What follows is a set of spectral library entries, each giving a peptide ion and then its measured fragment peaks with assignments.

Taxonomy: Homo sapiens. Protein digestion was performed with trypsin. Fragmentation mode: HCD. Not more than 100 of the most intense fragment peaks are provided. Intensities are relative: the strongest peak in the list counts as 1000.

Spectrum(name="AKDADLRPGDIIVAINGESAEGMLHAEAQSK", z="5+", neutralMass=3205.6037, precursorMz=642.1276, peak_list=[(101.07, 105, "imm Q"), (102.06, 223, "imm E"), (110.07, 451, "imm H"), (120.08, 746), (129.10, 1000, "y1-18"), (130.07, 168), (130.09, 148, "y1-17"), (131.08, 130), (136.08, 743), (141.10, 104), (143.12, 79), (147.11, 170, "y1"), (155.08, 83), (157.13, 178), (159.08, 188), (159.09, 81), (170.06, 153), (171.11, 77), (172.07, 125), (173.13, 108), (175.12, 148), (177.10, 137), (183.11, 141, "b2-17"), (185.13, 77), (187.07, 149), (200.14, 208, "b2"), (201.09, 73), (201.12, 103), (205.10, 87), (216.13, 65, "y2-18"), (226.12, 120), (228.13, 144), (229.12, 86), (233.16, 131), (234.15, 241, "y2"), (235.15, 63), (249.16, 546), (256.09, 68), (261.16, 65), (270.11, 107, "int(PGD)"), (277.16, 195), (301.11, 88, "int(NGE)"), (315.17, 85, "b3"), (383.19, 75, "int(PGDI)"), (385.69, 97, "y7(2+)"), (433.24, 170, "y4"), (494.27, 74), (496.28, 65, "int(PGDII)"), (501.23, 78, "b5"), (520.26, 314, "b10(2+)"), (531.82, 153), (536.27, 143, "y10(2+)"), (539.30, 109), (562.28, 136, "y5"), (562.81, 102), (563.30, 84), (573.33, 108), (576.80, 488, "b11(2+)"), (587.39, 104), (591.78, 75, "y11-18(2+)"), (600.79, 126, "y11(2+)"), (612.33, 75), (614.31, 63, "b6"), (615.32, 70, "y6-18"), (618.70, 63), (619.35, 220), (633.34, 731), (636.30, 122, "y12(2+)"), (639.29, 71), (646.30, 65), (652.38, 65), (668.88, 119), (679.82, 232, "y13(2+)"), (682.88, 295, "b13(2+)"), (715.34, 71), (716.34, 74), (718.40, 275, "b14(2+)"), (724.45, 98), (770.38, 378, "y7"), (772.85, 95, "y15(2+)"), (774.87, 62), (780.35, 82), (792.42, 95), (821.36, 83, "y16-17(2+)"), (824.41, 109), (824.91, 124), (829.87, 85, "y16(2+)"), (840.38, 151), (883.46, 179, "y8"), (943.48, 90), (953.47, 99), (1007.48, 83), (1039.52, 133, "b10"), (1062.64, 144), (1066.55, 70), (1071.53, 156, "y10"), (1090.55, 98), (1152.60, 131, "b11"), (1154.56, 99), (1200.57, 66, "y11")])
Estimated confidence: confident

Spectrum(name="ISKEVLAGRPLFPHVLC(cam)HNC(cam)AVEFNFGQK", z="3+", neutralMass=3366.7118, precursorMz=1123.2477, peak_list=[(120.08, 260, "imm F"), (129.10, 1000, "y1-18"), (130.09, 168, "y1-17"), (147.11, 281, "y1"), (175.12, 266), (201.12, 171, "b2"), (216.13, 353, "int(SK)"), (235.12, 257, "int(PH)"), (240.13, 185, "y4(2+)"), (257.12, 254), (257.16, 242, "y2-18"), (258.14, 349, "y2-17"), (262.12, 188, "int(FN)"), (275.17, 243, "y2"), (329.22, 187, "b3"), (332.19, 982, "y3"), (353.18, 666), (370.21, 240), (440.25, 311, "b4-18"), (458.26, 540, "b4"), (462.23, 165, "y4-17"), (479.26, 580, "y4"), (481.24, 665), (551.33, 169), (552.28, 657), (557.33, 349, "b5"), (593.31, 519, "y5"), (670.41, 171, "b6"), (679.42, 177), (705.42, 180), (725.83, 308, "y12(2+)"), (740.37, 617, "y6"), (751.37, 333), (759.45, 520), (773.45, 532, "b14(2+)"), (800.75, 165), (808.47, 196), (808.99, 256), (809.48, 287), (823.49, 297), (869.41, 745, "y7"), (876.79, 298), (954.58, 272, "b9"), (960.04, 204), (968.49, 202, "y8"), (1014.57, 188), (1028.98, 166, "y17(2+)"), (1029.99, 180), (1039.53, 271, "y9"), (1085.89, 216), (1094.51, 193), (1114.07, 302), (1117.58, 269, "p-17(3+)"), (1117.90, 417), (1120.11, 221), (1151.62, 206), (1165.63, 260), (1167.58, 167), (1186.63, 186), (1200.63, 285, "b21(2+)"), (1218.67, 175), (1236.67, 178), (1241.65, 182, "b22-17(2+)"), (1250.17, 293, "b22(2+)"), (1283.79, 178, "a12"), (1284.80, 236, "a12 isotope"), (1311.77, 763, "b12"), (1313.59, 467, "y11"), (1314.69, 466, "b23(2+)"), (1332.65, 186), (1350.17, 312), (1374.72, 176), (1388.22, 181, "b24(2+)"), (1389.20, 413), (1406.21, 176, "y24(2+)"), (1421.75, 217), (1422.74, 665), (1445.25, 309, "b25(2+)"), (1447.72, 167), (1450.66, 279, "y12"), (1455.74, 186, "y25(2+)"), (1492.78, 275), (1493.78, 545), (1505.79, 230), (1519.78, 169), (1545.91, 241, "b14"), (1546.89, 196), (1547.29, 328, "b27(2+)"), (1563.83, 175), (1564.82, 478), (1610.70, 215, "y13"), (1616.97, 227, "a15"), (1617.99, 307, "a15 isotope"), (1644.98, 263, "b15"), (1692.88, 210), (1693.90, 240), (1723.78, 318, "y14"), (1730.06, 195), (1763.93, 204), (1827.09, 227)])
Estimated confidence: confident

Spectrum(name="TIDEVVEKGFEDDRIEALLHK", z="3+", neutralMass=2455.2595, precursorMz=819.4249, peak_list=[(101.07, 63), (102.06, 39, "imm E"), (110.07, 581, "imm H"), (120.08, 114, "imm F"), (126.05, 30), (129.10, 257, "y1-18"), (130.07, 42), (130.09, 85, "y1-17"), (136.08, 83), (143.12, 46), (147.11, 166, "y1"), (156.08, 94), (157.10, 29), (159.09, 106), (171.11, 33), (175.12, 45), (187.11, 42), (187.14, 1000, "a2"), (201.12, 58, "int(ID-28)"), (204.09, 33), (215.14, 245, "b2"), (229.12, 69, "int(ID)"), (240.13, 32, "int(EK-18)"), (245.08, 158, "int(DE)"), (251.15, 62, "int(LH)"), (258.15, 30, "int(EK)"), (266.16, 162, "y2-18"), (272.17, 67), (284.17, 240, "y2"), (300.19, 31), (312.16, 30, "b3-18"), (330.16, 172, "b3"), (344.14, 148, "int(DEV)"), (397.25, 63, "y3"), (400.27, 78), (431.21, 55, "a4"), (441.20, 47, "b4-18"), (443.21, 44, "int(DEVV)"), (447.22, 42), (459.21, 227, "b4"), (490.31, 44, "y8(2+)"), (530.28, 57, "a5"), (538.81, 41, "y9-18(2+)"), (540.26, 76, "b5-18"), (547.82, 226, "y9(2+)"), (558.28, 100, "b5"), (560.30, 39), (581.38, 33, "y5"), (605.33, 34, "y10(2+)"), (657.34, 43, "b6"), (666.69, 34), (710.04, 52), (742.37, 35), (746.38, 34), (748.05, 125, "y19(3+)"), (763.40, 42), (771.90, 164, "y13(2+)"), (776.73, 34), (777.06, 76), (785.75, 37, "y20(3+)"), (786.40, 40), (808.41, 32), (811.46, 40), (813.42, 130, "p-18(3+)"), (826.93, 29, "y14-18(2+)"), (827.42, 59), (835.95, 151, "y14(2+)"), (876.95, 38), (891.46, 70, "y15-18(2+)"), (893.45, 39), (900.47, 187, "y15(2+)"), (926.47, 33), (941.00, 54, "y16-18(2+)"), (941.50, 70, "y16-18(2+) isotope"), (950.00, 299, "y16(2+)"), (951.49, 32), (973.97, 34, "b17(2+)"), (979.98, 31), (999.53, 138, "y17(2+)"), (1016.50, 32), (1030.51, 77, "b18(2+)"), (1048.51, 61), (1055.54, 45, "y18-17(2+)"), (1057.52, 39), (1064.06, 82, "y18(2+)"), (1073.55, 39), (1087.06, 90, "b19(2+)"), (1087.55, 85), (1094.61, 35), (1112.56, 64, "y19-18(2+)"), (1121.57, 345, "y19(2+)"), (1146.54, 29), (1155.58, 45, "b20(2+)"), (1164.57, 35), (1259.62, 50), (1362.65, 67, "b12"), (1516.76, 35), (1542.78, 34, "y13"), (1615.82, 46), (1958.93, 36)])
Estimated confidence: confident